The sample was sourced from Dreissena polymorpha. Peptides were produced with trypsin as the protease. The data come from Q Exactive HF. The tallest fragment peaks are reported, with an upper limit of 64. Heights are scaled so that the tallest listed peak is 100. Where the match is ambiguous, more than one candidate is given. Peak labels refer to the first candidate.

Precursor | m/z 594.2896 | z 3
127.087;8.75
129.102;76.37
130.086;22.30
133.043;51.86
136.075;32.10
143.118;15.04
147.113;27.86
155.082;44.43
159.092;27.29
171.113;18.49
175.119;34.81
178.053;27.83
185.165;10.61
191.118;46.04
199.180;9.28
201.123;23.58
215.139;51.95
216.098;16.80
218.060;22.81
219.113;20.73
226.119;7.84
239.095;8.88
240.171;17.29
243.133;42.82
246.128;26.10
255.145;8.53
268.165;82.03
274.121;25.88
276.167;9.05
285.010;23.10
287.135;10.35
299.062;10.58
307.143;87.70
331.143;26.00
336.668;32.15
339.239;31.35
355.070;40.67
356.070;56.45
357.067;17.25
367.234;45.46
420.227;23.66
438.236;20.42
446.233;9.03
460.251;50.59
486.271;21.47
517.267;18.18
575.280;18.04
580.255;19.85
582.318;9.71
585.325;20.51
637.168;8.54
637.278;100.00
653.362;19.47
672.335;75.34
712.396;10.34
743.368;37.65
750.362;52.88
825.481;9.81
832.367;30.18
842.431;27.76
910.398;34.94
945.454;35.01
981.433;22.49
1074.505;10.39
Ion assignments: 147.11 [y1], 307.14 [y2], 420.23 [y3], 580.26 [y4], 637.28 [y5], 750.36 [y6], 910.40 [y7], 981.43 [y8], 219.11 [b2], 486.27 [b5], 129.10 [y1-H2O], 130.09 [y1-NH3], 191.12 [a2], 226.12 [internal APG], 268.17 [internal PGL], 287.14 [internal SQA], 331.14 [internal C(+57.02)LG], 367.23 [internal PGLV], 133.04 [imm(C(cam))]
Leading candidate: FAPGLVSQAC(+57.02)LGC(+57.02)IC(+57.02)K (very strong, 99%)
PTMs: carbamidomethylation on C10, carbamidomethylation on C13 and carbamidomethylation on C15
Calculated monoisotopic mass: 1779.8470 Da
Matched intensity: 41%
Bond coverage: 10 of 15
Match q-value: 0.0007
Observed mass: 1779.847 Da
Stretches of unproven order: F1-A2, P3-L5, V6-Q8
Probable co-eluting peptide: IELC(+57.02)SFSGFK, 2+, precursor 594.29. Ions: 243.13 [b2], 438.24 [y4], 672.34 [y6], 832.37 [y7], 945.45 [y8]